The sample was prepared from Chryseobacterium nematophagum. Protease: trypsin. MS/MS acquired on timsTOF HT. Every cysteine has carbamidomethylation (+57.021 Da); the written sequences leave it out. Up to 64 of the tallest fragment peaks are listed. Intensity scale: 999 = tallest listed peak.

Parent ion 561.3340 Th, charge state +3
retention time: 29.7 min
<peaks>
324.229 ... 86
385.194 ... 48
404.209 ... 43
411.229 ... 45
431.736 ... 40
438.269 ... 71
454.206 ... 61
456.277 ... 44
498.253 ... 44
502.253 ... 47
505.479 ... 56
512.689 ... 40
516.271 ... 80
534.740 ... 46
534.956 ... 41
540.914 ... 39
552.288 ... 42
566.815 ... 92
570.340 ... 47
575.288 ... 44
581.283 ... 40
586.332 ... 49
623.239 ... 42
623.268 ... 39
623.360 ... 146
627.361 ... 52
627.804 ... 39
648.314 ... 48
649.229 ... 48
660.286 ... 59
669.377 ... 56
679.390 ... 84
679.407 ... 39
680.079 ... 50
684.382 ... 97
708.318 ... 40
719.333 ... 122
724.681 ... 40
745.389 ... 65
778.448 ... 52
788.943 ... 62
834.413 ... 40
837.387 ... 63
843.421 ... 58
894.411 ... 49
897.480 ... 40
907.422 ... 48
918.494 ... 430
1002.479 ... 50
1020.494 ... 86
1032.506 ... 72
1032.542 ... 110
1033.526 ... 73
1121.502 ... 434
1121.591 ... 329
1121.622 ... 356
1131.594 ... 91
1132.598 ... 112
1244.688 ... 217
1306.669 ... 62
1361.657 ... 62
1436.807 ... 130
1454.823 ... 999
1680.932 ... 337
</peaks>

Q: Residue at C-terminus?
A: Residue: arginine (R).

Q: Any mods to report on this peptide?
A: No, there is none to report.

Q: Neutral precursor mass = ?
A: 1680.980 Da [(m/z − 1.00728) × 3].

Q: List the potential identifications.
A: KVPLIVNPHGGPQGIR
Match probability: 98%

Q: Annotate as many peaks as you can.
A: internal PLI at 324.229, y8++ at 411.229, y5+ at 570.340, y6+ at 627.361, b13++ at 669.377, y13++ at 679.390, y7+ at 684.382, y9+ at 918.494, y10+ at 1032.542, y11+ at 1131.594, y11+ isotope at 1132.598, y12+ at 1244.688, y14+ at 1454.823

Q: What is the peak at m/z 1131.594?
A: It is y11+ at m/z 1131.594: the last 11 residues (VNPHGGPQGIR), charge 1+.

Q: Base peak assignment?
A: Ion: y14+. m/z: 1454.823. Corresponds to the last 14 residues (PLIVNPHGGPQGIR), charge 1+.